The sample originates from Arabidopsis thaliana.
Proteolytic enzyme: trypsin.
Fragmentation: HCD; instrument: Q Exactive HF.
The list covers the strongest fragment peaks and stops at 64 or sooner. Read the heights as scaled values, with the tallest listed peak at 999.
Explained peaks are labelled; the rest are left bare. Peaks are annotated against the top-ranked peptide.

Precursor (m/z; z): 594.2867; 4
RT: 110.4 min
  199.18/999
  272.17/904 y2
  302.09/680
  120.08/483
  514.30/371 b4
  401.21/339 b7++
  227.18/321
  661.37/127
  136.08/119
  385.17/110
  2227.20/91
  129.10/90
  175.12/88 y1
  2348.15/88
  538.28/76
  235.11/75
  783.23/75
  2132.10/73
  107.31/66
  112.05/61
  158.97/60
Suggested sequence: EKQKAESDSEEEEIIDELPR
How sure: 60%
Precursor neutral mass: 2373.118 Da